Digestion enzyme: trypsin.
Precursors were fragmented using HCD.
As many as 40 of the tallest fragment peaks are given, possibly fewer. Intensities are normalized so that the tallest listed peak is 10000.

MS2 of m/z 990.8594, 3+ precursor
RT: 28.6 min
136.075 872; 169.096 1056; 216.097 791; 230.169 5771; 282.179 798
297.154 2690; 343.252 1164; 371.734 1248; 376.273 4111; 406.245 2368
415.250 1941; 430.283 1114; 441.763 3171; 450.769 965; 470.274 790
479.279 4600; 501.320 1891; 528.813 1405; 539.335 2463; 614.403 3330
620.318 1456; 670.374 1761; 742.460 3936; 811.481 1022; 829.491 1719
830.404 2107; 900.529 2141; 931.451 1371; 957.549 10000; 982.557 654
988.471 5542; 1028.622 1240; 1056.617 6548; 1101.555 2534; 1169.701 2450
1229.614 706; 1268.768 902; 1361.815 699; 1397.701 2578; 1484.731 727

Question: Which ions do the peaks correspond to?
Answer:
immonium Y	136.075
internal-PA	169.096
internal-QS	216.097
tag ion	230.169
internal-PAQ	297.154
b1	343.252
y1	376.273
b2	430.283
b3	501.320
y2	539.335
b4	614.403
y3	670.374
b5	742.460
b6-H2O	811.481
b6	829.491
y4	830.404
b7	900.529
y5	931.451
b8	957.549
y6	988.471
a9	1028.622
b9	1056.617
y7	1101.555
b10	1169.701
y8	1229.614
b11	1268.768
y10	1397.701
y11	1484.731

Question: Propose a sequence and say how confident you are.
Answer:
1. (tmt)-ISALQSAGVIVSMSPAQLGTC(cam)MYK(tmt) - 0.99

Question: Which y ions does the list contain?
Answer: y1, y2, y3, y4, y5, y6, y7, y8, y10 and y11.

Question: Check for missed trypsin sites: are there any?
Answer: The peptide contains none.

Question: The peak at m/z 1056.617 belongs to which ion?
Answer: The peak at m/z 1056.617 comes from b9, that is, the first 9 residues (ISALQSAGV), charge 1+.